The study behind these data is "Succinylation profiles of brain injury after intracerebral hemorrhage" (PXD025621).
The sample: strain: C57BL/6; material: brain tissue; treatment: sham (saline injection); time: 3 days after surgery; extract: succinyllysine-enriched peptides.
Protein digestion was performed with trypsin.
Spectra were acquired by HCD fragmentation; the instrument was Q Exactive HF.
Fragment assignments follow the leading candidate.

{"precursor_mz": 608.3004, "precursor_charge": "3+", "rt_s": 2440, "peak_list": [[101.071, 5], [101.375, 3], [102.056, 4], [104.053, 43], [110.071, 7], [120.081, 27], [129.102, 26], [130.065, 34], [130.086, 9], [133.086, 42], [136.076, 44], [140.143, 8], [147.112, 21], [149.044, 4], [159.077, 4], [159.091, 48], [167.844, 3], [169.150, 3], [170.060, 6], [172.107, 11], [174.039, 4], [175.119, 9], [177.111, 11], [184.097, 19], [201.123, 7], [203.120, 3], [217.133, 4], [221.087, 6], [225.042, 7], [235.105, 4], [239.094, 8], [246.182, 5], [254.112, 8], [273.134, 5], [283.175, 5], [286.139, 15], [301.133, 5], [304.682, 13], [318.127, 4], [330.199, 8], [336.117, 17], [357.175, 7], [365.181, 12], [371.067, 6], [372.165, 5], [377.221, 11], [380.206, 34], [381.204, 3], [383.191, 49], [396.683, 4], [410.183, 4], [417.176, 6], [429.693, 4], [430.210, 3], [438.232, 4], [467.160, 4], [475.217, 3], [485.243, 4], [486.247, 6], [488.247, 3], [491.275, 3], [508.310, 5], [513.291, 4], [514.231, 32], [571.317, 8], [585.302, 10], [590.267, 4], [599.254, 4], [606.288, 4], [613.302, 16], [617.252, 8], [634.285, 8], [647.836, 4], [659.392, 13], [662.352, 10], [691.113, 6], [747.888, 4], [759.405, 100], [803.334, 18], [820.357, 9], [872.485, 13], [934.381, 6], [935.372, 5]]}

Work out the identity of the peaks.
y1 +K at 147.112; y2 +V at 246.182; y3 +M at 377.221; y5 +GK(succ) at 662.352; y6 +P at 759.405; y6++ at 380.206; y7 +I at 872.485; b3 +YGD at 336.117; b6 +LAN at 634.285; b7 +W at 820.357; y1-H2O at 129.102; y1-NH3 at 130.086; b6-NH3 at 617.252; b7-NH3 at 803.334; b8-NH3 at 934.381; a6 at 606.288; internal-GK(succ) at 286.139; internal-WM at 318.127; internal-GDLA at 357.175; internal-ANW at 372.165; internal-PGK(succ) at 383.191; internal-GK(succ)M at 417.176; internal-PGK(succ)M at 514.231; internal-PGK(succ)MV at 613.302; imm M at 104.053; imm Y at 136.076; imm W at 159.091

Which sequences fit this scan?
YGDLANWMIPGK(succ)MVK (0.99)

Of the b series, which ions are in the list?
b3, b6 and b7.

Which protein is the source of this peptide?
Succinyl-CoA:3-ketoacid coenzyme A transferase 1, mitochondrial (Oxct1, Q9D0K2), residues 407 to 421.

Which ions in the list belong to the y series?
y1, y2, y3, y5, y6 and y7.